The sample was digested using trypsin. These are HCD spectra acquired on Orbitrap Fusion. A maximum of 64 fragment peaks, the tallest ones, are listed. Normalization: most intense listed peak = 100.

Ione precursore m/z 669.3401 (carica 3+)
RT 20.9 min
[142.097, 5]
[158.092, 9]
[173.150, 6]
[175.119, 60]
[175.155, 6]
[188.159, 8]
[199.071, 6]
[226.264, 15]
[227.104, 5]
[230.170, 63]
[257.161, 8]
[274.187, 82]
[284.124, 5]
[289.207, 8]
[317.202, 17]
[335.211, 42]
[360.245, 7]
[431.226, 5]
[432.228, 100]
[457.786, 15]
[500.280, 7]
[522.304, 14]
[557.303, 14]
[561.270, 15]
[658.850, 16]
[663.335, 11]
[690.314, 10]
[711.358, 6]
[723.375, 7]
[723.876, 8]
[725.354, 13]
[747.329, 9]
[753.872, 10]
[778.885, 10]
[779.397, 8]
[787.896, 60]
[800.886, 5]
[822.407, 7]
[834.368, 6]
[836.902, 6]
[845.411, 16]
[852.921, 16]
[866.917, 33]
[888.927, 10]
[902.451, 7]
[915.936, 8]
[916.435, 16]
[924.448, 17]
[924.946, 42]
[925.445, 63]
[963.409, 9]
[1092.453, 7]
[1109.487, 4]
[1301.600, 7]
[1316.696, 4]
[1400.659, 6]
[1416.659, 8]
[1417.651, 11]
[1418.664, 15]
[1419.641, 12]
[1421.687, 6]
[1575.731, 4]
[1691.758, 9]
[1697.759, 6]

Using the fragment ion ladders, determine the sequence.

Precursor (3+) at m/z 669.3401: neutral mass 2004.998 Da.

y ions, from the C-terminus, starting at water plus a proton (19.018):
y1 175.119: +156.101 = R
y2 274.187: +99.068 = V
y4 500.280: +226.093 = possibly E + P
y5 557.303: +57.023 = G
y ion 1316.696: +759.393 = a gap of unknown composition
From: last y ion; to: whole peptide (MH+); difference: 689.31 = a gap of unknown composition

Series: b; read from: N-terminus; start: a proton (1.007):
b1 317.202: +316.195 = S with the terminal +229.16
b2 432.228: +115.026 = perhaps D
b3 561.270: +129.042 = E
b4 690.314: +129.044 = E
b5 747.329: +57.015 = G
b6 834.368: +87.039 = S
b7 963.409: +129.041 = E
b8 1092.453: +129.044 = E

Between the cleavages of b 1092.453 and y 557.303, by the precursor mass: 357.26 = K(+229.16)

Partial sequence: [+229.1629]-S(115.026 Da)EEGSEEK[+229.1629]G(226.093 Da)VR.

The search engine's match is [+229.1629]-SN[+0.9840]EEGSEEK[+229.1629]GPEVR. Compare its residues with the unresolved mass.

115.026 Da is N[+0.9840], whose residues add up to 115.027.
226.093 Da is PE, whose residues add up to 226.095.
Its calculated mass is 2005.001 Da, and the precursor gives 2004.998.

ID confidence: 0.99
What each peak is: 158.092: y1-17, 175.119: y1, 227.104: internal PE, 230.170: whole tag, 257.161: y2-17, 274.187: y2, 284.124: internal GPE, 289.207: a1, 317.202: b1, 432.228: b2, 457.786: y6(2+), 500.280: y4, 522.304: y7(2+), 557.303: y5, 561.270: b3, 658.850: y10(2+), 663.335: precursor-18(3+), 690.314: b4, 723.375: y11(2+), 723.876: y11(2+) 13C, 725.354: b9(2+), 747.329: b5, 753.872: b10(2+), 778.885: y12-18(2+), 787.896: y12(2+), 834.368: b6, 836.902: y13-17(2+), 845.411: y13(2+), 866.917: b12(2+), 963.409: b7, 1092.453: b8, 1316.696: y10